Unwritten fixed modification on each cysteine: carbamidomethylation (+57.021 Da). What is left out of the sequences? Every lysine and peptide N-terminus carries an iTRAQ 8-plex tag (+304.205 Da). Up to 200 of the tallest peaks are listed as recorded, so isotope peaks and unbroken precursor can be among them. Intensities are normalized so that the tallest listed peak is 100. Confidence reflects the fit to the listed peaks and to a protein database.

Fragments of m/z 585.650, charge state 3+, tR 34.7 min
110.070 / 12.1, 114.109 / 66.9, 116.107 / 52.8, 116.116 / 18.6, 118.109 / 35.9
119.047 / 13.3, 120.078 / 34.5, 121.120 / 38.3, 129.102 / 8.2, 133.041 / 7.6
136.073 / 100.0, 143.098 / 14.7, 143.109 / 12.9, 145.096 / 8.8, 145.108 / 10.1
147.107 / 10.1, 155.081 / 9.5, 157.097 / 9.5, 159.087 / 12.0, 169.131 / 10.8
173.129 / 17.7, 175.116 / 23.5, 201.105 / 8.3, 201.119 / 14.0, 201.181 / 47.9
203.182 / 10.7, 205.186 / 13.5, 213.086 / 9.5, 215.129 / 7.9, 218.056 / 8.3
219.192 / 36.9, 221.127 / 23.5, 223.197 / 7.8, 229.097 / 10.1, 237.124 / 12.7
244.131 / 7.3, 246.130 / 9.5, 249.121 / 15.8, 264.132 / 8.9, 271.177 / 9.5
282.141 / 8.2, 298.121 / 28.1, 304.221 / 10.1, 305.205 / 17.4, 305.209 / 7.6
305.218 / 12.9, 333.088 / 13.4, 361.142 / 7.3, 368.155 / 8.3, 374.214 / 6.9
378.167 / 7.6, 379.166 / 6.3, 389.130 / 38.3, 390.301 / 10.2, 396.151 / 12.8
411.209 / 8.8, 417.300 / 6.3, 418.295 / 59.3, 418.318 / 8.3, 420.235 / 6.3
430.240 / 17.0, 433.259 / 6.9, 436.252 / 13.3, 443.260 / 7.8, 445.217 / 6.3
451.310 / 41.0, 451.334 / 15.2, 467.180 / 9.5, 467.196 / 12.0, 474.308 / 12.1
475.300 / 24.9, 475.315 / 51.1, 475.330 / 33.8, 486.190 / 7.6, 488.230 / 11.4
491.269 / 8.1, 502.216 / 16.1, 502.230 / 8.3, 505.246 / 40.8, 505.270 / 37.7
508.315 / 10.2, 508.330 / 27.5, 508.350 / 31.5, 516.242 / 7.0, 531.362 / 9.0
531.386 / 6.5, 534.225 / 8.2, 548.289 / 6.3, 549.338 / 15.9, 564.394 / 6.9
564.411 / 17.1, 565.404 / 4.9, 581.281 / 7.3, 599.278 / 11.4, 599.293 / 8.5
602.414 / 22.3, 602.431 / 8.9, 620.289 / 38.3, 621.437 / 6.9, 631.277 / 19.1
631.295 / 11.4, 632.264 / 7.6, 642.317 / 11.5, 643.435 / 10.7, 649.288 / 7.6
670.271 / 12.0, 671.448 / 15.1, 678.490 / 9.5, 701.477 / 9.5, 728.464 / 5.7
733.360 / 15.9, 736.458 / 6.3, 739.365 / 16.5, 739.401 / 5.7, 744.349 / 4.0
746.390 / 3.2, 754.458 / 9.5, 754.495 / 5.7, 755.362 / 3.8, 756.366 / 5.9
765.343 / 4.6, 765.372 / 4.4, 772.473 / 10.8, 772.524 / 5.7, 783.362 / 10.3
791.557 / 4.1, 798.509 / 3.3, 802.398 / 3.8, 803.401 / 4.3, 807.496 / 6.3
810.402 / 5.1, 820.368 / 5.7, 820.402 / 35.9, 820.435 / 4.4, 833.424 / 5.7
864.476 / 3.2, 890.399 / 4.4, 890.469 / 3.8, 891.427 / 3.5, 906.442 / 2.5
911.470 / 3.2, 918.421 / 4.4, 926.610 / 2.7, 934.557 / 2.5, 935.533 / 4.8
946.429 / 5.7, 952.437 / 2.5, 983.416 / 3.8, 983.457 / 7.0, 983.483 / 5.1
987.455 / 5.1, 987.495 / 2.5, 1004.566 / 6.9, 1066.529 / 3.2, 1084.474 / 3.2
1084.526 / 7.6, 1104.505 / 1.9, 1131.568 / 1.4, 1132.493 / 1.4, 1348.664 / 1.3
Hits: {"IGPVTYSIDGCIR": "99%"}
Monoisotopic mass: 1753.9340 Da | Explained intensity: 32% | Backbone bonds with an ion: 9 of 12 | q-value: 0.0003 | Species: Felis catus | Observed mass: 1753.928 Da
Assigned peaks:
| m/z | ion |
|---|---|
| 136.07 | Imm-Y |
| 114.11 | reporter |
| 418.30 | b1 |
| 116.11 | reporter |
| 475.32 | b2 |
| 505.25 | y4 |
| 121.12 | reporter |
| 620.29 | y5 |
| 118.11 | reporter |
| 820.40 | y7 |
| 175.12 | y1 |
| 116.12 | reporter |
| 733.36 | y6 |
| 671.45 | b4 |
| 488.23 | y4-NH3 |
| 772.47 | b5 |
| 390.30 | a1 |
| 271.18 | y2-NH3 |
| 133.04 | Imm-C(cam) |
| 305.21 | cleaved tag |
| 1084.53 | y9 |
| 983.46 | y8 |
| 1004.57 | b7-H2O |
| 935.53 | b6 |
| 802.40 | y7-H2O |

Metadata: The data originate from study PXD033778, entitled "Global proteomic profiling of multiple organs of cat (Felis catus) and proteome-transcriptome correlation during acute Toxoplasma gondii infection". Sample from Felis catus. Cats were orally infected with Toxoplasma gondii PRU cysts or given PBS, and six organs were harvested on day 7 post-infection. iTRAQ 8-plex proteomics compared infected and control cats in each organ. Conditions of this sample: time: 7 days post-infection. Proteins were proteolysed with trypsin. The instrument was TripleTOF 5600.